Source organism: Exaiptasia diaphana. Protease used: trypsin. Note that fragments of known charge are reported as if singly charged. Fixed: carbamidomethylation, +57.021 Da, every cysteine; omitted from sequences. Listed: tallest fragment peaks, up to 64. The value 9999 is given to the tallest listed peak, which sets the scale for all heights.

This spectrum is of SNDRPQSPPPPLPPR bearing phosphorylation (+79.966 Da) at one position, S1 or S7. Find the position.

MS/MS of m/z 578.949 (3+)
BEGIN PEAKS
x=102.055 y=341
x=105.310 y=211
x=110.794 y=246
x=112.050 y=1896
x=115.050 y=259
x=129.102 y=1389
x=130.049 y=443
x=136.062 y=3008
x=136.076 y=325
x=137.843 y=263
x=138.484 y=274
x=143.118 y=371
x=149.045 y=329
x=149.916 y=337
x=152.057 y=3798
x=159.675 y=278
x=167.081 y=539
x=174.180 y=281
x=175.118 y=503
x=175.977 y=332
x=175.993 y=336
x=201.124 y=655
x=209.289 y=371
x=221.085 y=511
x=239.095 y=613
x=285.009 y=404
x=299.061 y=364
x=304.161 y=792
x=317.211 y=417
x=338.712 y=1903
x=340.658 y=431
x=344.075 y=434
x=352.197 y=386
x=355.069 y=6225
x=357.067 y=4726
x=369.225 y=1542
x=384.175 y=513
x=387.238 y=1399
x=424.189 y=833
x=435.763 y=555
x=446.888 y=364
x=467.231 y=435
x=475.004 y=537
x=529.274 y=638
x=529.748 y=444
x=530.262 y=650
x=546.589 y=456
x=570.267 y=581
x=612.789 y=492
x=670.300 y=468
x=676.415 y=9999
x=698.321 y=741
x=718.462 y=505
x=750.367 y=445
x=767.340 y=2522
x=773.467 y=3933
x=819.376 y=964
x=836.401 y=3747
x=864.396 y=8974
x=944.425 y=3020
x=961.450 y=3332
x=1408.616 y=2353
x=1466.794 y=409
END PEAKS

The modified residue is S7: SNDRPQS[+79.9663]PPPPLPPR. b(5)+ at 570.267 and b(6)+ at 698.321 can be matched with the modification on S7, but not with it on S1.

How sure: 95%
Next best: S[+79.9663]NDRPQSPPPPLPPR 5%
Annotation for the first candidate:
175.118,y(1)+
338.712,y(6)++
340.658,b(6)-H2O++
352.197,y(3)-NH3+
369.225,y(3)+
384.175,b(7)-H3PO4++
387.238,y(7)++
435.763,y(8)++
529.748,b(10)-H3PO4++
570.267,b(5)+
676.415,y(6)+
698.321,b(6)+
767.340,b(7)-H3PO4+
773.467,y(7)+
864.396,b(8)-H3PO4+
961.450,b(9)-H3PO4+